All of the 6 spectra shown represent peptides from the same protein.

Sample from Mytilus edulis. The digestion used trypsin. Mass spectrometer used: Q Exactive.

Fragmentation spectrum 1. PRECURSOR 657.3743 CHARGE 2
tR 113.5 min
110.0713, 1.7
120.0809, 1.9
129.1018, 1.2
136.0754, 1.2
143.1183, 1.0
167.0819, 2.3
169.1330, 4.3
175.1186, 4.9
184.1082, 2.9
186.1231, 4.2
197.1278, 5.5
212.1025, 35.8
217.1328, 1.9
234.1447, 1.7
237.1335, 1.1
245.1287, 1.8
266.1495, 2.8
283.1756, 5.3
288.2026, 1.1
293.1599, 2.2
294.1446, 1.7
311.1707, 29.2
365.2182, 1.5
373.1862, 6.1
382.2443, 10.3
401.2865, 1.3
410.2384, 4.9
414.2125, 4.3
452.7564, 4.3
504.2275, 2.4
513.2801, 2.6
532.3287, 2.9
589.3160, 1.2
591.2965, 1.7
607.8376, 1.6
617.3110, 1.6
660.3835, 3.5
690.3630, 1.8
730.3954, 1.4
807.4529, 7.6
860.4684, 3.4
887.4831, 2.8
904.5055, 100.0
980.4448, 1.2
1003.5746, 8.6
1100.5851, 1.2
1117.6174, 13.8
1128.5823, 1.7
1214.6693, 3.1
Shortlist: {"VPNVPFQMLLR": 0.99}
What each peak is:
- y1 +R, 175.12
- y2 +L, 288.20
- y3 +L, 401.29
- y4 +M, 532.33
- y5 +Q, 660.38
- y6 +F, 807.45
- y7 +P, 904.51
- y7²⁺, 452.76
- y8 +V, 1003.57
- y9 +N, 1117.62
- y10 +P, 1214.67
- y10²⁺, 607.84
- b2 +VP, 197.13
- b3 +N, 311.17
- b4 +V, 410.24
- y7-NH3, 887.48
- y9-NH3, 1100.59
- b3-H2O, 293.16
- b3-NH3, 294.14
- a2, 169.13
- a3, 283.18
- a4, 382.24
- PN-CO internal, 184.11
- PN internal, 212.10
- PF-CO internal, 217.13
- PF internal, 245.13
- PFQ internal, 373.19
- PFQM internal, 504.23
- PFQML internal, 617.31
- PFQMLL internal, 730.40
- F immonium, 120.08
Probable second peptide in the scan: YLHVPDDGTLGLVDEISK (3+, m/z 657.67): y2 234.14, b3 414.21, b4 513.28, y5 591.30, y6 690.36, y8 860.47

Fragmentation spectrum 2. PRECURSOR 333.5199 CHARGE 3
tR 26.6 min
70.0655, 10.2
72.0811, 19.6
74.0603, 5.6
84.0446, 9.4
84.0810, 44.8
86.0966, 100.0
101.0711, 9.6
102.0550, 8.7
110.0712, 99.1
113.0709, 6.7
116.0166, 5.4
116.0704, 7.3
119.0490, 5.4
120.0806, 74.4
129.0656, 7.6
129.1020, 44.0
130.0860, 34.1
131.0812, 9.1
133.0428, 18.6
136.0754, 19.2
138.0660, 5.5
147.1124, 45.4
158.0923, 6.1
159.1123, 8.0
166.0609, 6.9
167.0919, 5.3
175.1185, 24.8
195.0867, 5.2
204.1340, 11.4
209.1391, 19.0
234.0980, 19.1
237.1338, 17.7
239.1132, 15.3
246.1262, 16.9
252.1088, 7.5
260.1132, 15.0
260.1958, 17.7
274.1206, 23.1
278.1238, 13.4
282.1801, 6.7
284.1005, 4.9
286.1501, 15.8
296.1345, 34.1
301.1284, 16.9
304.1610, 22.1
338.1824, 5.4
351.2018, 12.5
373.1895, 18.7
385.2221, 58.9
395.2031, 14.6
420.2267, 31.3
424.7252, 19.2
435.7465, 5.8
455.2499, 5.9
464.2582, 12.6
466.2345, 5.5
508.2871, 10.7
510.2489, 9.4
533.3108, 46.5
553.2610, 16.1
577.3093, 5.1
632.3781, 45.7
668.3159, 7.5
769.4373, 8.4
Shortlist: {"AGTHVLC(+57.02)IK": 0.99}
What each peak is:
- y1 +K, 147.11
- y1²⁺, 74.06
- y2 +I, 260.20
- y3 +C(+57.02), 420.23
- y4 +L, 533.31
- y5 +V, 632.38
- y6 +H, 769.44
- y6²⁺, 385.22
- y7²⁺ +T, 435.75
- y8²⁺ +G, 464.26
- b2 +AG, 129.07
- y1-H2O, 129.10
- y1-NH3, 130.09
- y8-H2O²⁺, 455.25
- a2, 101.07
- HV-CO internal, 209.14
- HV internal, 237.13
- TH internal, 239.11
- LC(+57.02)-CO internal, 246.13
- LC(+57.02) internal, 274.12
- GTH-H2O internal, 278.12
- GTH internal, 296.13
- THV internal, 338.18
- VLC(+57.02) internal, 373.19
- GTHV internal, 395.20
- HVLC(+57.02) internal, 510.25
- V immonium, 72.08
- K-NH3 immonium, 84.08
- L/I immonium, 86.10
- H immonium, 110.07
- C(cam) immonium, 133.04

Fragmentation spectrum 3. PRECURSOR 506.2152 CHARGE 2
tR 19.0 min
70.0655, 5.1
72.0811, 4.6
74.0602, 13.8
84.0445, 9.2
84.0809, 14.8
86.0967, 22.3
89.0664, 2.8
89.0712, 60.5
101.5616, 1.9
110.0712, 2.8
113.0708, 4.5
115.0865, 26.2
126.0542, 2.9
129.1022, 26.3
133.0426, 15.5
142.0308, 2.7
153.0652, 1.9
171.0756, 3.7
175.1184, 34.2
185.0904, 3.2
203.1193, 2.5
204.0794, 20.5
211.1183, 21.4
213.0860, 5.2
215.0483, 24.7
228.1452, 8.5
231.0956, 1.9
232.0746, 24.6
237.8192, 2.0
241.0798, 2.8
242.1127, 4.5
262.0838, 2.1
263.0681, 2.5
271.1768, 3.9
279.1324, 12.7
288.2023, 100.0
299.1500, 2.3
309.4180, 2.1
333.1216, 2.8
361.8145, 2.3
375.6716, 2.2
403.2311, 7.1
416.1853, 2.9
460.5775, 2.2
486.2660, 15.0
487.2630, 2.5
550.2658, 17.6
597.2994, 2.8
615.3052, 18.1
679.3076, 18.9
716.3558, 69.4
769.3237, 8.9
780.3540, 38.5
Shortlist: {"AC(+57.02)TEM(+15.99)DIR": 0.99}
What each peak is:
- y1 +R, 175.12
- y2 +I, 288.20
- y3 +D, 403.23
- y4 +M(+15.99), 550.27
- y5 +E, 679.31
- y6 +T, 780.35
- b2 +AC(+57.02), 232.07
- b3 +T, 333.12
- y2-NH3, 271.18
- y4-CH4SO, 486.27
- y5-CH4SO, 615.31
- y6-CH4SO, 716.36
- a2, 204.08
- TE-H2O internal, 213.09
- TE internal, 231.10
- C(+57.02)T internal, 262.08
- M(+15.99)D internal, 263.07
- T immonium, 74.06
- E-H2O immonium, 84.04
- L/I immonium, 86.10
- C(cam) immonium, 133.04

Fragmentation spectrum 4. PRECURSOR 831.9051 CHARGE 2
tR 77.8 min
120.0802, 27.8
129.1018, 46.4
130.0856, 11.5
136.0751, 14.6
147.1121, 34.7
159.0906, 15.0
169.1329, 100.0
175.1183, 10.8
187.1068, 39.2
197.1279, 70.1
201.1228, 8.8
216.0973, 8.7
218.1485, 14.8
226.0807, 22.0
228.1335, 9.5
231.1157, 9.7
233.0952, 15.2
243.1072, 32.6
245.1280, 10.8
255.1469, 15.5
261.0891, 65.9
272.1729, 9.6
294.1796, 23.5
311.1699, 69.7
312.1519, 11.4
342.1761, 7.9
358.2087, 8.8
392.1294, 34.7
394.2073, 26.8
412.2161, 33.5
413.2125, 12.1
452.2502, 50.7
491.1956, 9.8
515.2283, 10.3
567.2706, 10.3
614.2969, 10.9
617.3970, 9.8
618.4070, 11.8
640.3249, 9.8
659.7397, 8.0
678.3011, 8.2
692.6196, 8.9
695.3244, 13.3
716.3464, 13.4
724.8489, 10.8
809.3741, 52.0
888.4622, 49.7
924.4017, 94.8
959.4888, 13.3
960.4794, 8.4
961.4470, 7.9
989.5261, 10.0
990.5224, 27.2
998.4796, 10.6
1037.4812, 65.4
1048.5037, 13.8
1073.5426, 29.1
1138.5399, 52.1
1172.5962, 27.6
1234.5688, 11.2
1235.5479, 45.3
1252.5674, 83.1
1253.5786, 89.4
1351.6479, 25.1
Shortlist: {"MEMVVNAPC(+57.02)SGIVQK": 0.99}
What each peak is:
- y1 +K, 147.11
- y8, 888.46
- y9 +A, 959.49
- y10 +N, 1073.54
- y11 +V, 1172.60
- b2 +ME, 261.09
- b3 +M, 392.13
- b4 +V, 491.20
- y1-H2O, 129.10
- y1-NH3, 130.09
- a2, 233.10

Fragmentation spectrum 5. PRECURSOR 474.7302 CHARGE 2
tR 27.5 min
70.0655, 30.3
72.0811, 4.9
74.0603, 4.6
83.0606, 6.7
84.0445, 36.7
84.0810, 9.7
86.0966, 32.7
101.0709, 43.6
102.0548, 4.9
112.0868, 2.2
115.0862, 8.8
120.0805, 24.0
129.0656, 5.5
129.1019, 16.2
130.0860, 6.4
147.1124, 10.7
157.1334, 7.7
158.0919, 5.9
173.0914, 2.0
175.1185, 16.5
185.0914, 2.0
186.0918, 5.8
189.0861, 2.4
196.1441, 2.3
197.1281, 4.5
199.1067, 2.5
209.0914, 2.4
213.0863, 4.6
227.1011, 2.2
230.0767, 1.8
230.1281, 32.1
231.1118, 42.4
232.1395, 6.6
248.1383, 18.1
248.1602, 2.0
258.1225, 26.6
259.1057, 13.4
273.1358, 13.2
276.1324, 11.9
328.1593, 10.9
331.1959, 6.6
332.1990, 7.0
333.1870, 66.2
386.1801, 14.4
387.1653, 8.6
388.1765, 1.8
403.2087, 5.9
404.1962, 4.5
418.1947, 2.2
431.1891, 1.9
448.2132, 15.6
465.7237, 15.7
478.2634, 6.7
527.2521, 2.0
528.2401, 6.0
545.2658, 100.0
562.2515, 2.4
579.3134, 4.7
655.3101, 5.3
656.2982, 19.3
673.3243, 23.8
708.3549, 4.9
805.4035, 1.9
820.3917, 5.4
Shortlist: {"QFQPDTGR": 0.99}
What each peak is:
- y1 +R, 175.12
- y2 +G, 232.14
- y3 +T, 333.19
- y4 +D, 448.21
- y5 +P, 545.27
- y5²⁺, 273.14
- y6 +Q, 673.32
- y7 +F, 820.39
- b2 +QF, 276.13
- y1-NH3, 158.09
- y4-NH3, 431.19
- y5-H2O, 527.25
- y5-NH3, 528.24
- y6-H2O, 655.31
- y6-NH3, 656.30
- y6-H2O²⁺, 328.16
- b2-H2O, 258.12
- b2-NH3, 259.11
- b3-H2O, 386.18
- b3-NH3, 387.17
- a1, 101.07
- a2, 248.14
- parent-H2O²⁺, 465.72
- PD-CO internal, 185.09
- PD internal, 213.09
- P immonium, 70.07
- T immonium, 74.06
- Q-NH3 immonium, 84.04
- R-NH3 immonium, 112.09
- F immonium, 120.08

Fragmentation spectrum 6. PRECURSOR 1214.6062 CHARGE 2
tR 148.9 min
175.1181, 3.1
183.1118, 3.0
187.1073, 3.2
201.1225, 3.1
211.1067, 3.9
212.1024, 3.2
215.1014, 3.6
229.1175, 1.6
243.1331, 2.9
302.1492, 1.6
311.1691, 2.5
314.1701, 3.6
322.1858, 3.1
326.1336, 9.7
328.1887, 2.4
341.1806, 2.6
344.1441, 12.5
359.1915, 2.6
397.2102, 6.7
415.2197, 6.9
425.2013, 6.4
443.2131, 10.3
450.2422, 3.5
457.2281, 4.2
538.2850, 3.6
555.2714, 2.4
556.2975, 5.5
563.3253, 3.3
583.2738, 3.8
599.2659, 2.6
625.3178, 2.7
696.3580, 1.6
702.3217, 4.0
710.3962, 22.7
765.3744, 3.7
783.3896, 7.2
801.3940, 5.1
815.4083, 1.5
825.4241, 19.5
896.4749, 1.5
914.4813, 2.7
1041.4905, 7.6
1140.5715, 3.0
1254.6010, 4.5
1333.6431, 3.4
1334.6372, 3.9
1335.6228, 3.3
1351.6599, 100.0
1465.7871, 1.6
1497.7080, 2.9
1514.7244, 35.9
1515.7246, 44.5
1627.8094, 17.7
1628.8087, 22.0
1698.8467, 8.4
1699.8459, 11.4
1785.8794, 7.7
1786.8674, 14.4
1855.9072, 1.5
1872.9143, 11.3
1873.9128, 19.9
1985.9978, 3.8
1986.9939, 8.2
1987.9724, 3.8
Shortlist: {"EVDVLSSALYPNVTDDFLQFR": 0.99}
What each peak is:
- y1 +R, 175.12
- y2 +F, 322.19
- y3 +Q, 450.24
- y4 +L, 563.33
- y5 +F, 710.40
- y6 +D, 825.42
- y8 +TD, 1041.49
- y9 +V, 1140.57
- y10 +N, 1254.60
- y11 +P, 1351.66
- y12 +Y, 1514.72
- y13 +L, 1627.81
- y14 +A, 1698.85
- y15 +S, 1785.88
- y16 +S, 1872.91
- y17 +L, 1986.00
- b2 +EV, 229.12
- b3 +D, 344.14
- b4 +V, 443.21
- b5 +L, 556.30
- b8 +SSA, 801.39
- b9 +L, 914.48
- y11-H2O, 1333.64
- y11-NH3, 1334.64
- y12-NH3, 1497.71
- b2-H2O, 211.11
- b3-H2O, 326.13
- b4-H2O, 425.20
- b5-H2O, 538.29
- b6-H2O, 625.32
- b8-H2O, 783.39
- b9-H2O, 896.47
- a2, 201.12
- a4, 415.22
- VD-CO internal, 187.11
- PN internal, 212.10
- VD internal, 215.10
- PNV internal, 311.17
- VDV internal, 314.17
- DVL internal, 328.19
- LSSA internal, 359.19
- y12 13C, 1515.72
- y13 13C, 1628.81
- y14 13C, 1699.85
- y16 13C, 1873.91
- y17 13C, 1986.99

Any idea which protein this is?
pyruvate carboxylase (MEDL_25754, A0A8S3RTJ0).

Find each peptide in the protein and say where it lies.
ACTEMDIR (70-77), QFQPDTGR (401-408), VPNVPFQMLLR (679-689), AGTHVLCIK (778-786), EVDVLSSALYPNVTDDFLQFR (1059-1079), MEMVVNAPCSGIVQK (1200-1214).

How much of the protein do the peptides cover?
72 of 1237 amino acid residues (6%).